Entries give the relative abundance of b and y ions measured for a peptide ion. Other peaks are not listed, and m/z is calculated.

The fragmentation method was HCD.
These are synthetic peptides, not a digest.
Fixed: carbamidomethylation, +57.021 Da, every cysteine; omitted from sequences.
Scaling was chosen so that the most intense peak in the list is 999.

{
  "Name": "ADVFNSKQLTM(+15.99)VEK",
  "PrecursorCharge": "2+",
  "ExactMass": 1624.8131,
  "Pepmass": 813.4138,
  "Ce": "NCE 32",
  "MZ": [286.140,720.382,670.848,864.450,276.155,147.113,1193.620,623.307,375.224,1079.577,992.544,736.391,597.313,1003.521,890.437,522.259,187.071,634.283,433.208,1340.688,777.895,547.251,1104.568,626.306,762.378,540.292,552.788,1251.604,496.776,1479.715],
  "rel_int": [999,649,470,439,425,411,409,353,334,329,289,280,268,237,234,220,182,164,157,155,119,98,80,72,69,64,61,36,34,25],
  "annotation": ["b3+","y12++","y11++","y7+","y2+","y1+","y10+","y5+","y3+","y9+","y8+","y6+","y10++","b9+","b8+","y4+","b2+","b6+","b4+","y11+","y13++","b5+","b10+","b11++","b7+","y9++","b10++","b11+","y8++","b13+"]
}

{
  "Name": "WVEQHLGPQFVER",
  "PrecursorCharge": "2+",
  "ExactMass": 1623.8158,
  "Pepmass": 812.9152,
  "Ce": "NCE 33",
  "MZ": [832.431,945.515,1082.574,175.119,775.410,286.155,1339.675,541.791,793.399,680.315,661.338,1210.633,719.875,670.341,415.198,850.421,543.256,304.162,550.298,1321.669,605.820,403.230],
  "rel_int": [999,727,325,204,204,184,183,158,148,138,138,123,94,92,85,56,54,51,45,44,39,36],
  "annotation": ["y7+","y8+","y9+","y1+","y6+","b2+","y11+","y9++","b6+","b5+","b11++","y10+","y12++","y11++","b3+","b7+","b4+","y2+","y4+","b11+","y10++","y3+"]
}

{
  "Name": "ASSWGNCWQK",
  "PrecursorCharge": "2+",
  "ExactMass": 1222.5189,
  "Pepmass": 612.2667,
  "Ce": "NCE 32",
  "MZ": [792.346,978.425,1065.457,147.113,735.324,159.076,621.281,489.716,275.171,461.251,533.232],
  "rel_int": [999,282,230,206,139,115,115,110,97,93,36],
  "annotation": ["y6+","y7+","y8+","y1+","y5+","b2+","y4+","y7++","y2+","y3+","y8++"]
}

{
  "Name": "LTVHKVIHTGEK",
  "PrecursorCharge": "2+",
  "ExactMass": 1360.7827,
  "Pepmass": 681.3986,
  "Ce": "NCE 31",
  "MZ": [524.799,783.436,911.531,574.333,608.346,434.225,571.283,1048.590,684.367,624.857,579.361,451.266,678.430,333.177,791.514,928.573,215.139,147.113,1147.658,1029.620,276.155,456.269,515.314,1086.642],
  "rel_int": [999,710,675,488,425,378,366,348,310,300,278,263,236,231,163,139,139,129,117,47,40,32,30,26],
  "annotation": ["y9++","y7+","y8+","y10++","b11++","y4+","y5+","y9+","y6+","y11++","b5+","b4+","b6+","y3+","b7+","b8+","b2+","y1+","y10+","b9+","y2+","y8++","b9++","b10+"]
}

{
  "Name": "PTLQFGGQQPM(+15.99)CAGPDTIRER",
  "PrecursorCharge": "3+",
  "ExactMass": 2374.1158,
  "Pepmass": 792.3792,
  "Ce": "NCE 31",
  "MZ": [968.444,894.909,199.108,1032.473,1089.015,440.250,709.829,1139.539,674.394,337.701,866.399,312.192,175.119,587.319,773.859,472.251,587.785,957.479,507.770,837.888,943.496,443.741,829.420,304.162],
  "rel_int": [999,835,604,493,349,347,281,268,212,211,211,201,144,135,110,98,58,56,40,39,36,31,31,24],
  "annotation": ["y17++","y16++","b2+","y18++","y19++","b4+","y12++","y20++","y5+","y5++","y15++","b3+","y1+","b5+","y13++","y8++","y10++","b9+","y9++","y14++","y8+","y7++","b8+","y2+"]
}

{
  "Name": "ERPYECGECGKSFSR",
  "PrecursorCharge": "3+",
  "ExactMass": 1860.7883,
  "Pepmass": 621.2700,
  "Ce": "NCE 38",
  "MZ": [496.251,681.368,841.398,675.310,892.362,1021.404,286.151,421.203,624.346,175.119,409.219,546.267,1027.463,835.340,262.151,970.441,1187.493,1238.457,594.250,788.830,740.303,514.235,1316.536,338.158,658.772,1181.435,446.685,341.188,312.677,727.295,418.174,1366.551,485.724,511.206,383.204],
  "rel_int": [999,667,522,466,329,318,262,253,226,199,191,189,178,118,103,102,86,66,65,62,49,43,38,37,35,34,34,32,29,28,28,13,13,12,11],
  "annotation": ["y4+","y6+","y7+","b5+","b7+","b8+","b2+","y7++","y5+","y1+","y3+","b4+","y9+","b6+","y2+","y8+","y10+","b10+","y10++","y13++","y12++","y9++","y11+","b5++","y11++","b9+","b7++","y6++","y5++","b12++","b6++","b11+","y8++","b8++","b3+"]
}

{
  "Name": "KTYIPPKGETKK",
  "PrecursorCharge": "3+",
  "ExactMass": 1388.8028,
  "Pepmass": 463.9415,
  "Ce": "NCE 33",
  "MZ": [442.764,884.520,787.467,885.519,562.320,443.263,147.113,506.297,690.414,230.150,394.237,376.255,603.350,631.361,499.306],
  "rel_int": [999,965,547,510,469,442,429,382,290,237,126,126,111,103,89],
  "annotation": ["y8++","y8+","y7+","b8+","y5+","b8++","y1+","b4+","y6+","b2+","y7++","y3+","b5+","y11++","y9++"]
}